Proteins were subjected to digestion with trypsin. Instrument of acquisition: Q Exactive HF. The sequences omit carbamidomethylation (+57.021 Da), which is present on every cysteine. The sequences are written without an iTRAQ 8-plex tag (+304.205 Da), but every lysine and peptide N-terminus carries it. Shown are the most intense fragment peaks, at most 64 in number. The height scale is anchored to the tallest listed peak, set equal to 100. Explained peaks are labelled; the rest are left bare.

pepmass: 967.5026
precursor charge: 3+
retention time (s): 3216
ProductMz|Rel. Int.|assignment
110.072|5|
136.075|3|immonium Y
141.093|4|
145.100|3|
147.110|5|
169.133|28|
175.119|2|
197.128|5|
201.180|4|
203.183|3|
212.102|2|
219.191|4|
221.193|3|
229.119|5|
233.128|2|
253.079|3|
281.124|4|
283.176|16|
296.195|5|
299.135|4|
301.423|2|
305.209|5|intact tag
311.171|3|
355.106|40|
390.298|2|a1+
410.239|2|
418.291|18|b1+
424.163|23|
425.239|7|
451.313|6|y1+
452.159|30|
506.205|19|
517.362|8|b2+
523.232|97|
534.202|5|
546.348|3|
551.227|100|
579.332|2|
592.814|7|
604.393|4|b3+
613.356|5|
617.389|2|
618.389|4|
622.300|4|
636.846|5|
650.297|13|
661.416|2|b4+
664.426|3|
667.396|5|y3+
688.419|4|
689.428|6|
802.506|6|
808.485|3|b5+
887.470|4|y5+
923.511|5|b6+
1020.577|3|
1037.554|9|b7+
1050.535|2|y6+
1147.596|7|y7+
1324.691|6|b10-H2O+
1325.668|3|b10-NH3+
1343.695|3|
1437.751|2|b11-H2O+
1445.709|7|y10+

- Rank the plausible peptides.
  - LVSGFDNFASIPSNPYGYSEK (confident, 99%)

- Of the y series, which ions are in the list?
  y1, y3, y5, y6, y7 and y10.

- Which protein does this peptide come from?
  Fibronectin type-III domain-containing protein (C7M84_013953, A0A423SUM8), residues 1057 to 1077; number of other genes with the same peptide: 1.

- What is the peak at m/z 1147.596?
  The ion y7+ accounts for m/z 1147.596: the last 7 residues (PYGYSEK), charge 1+.

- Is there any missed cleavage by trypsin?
  Zero missed sites.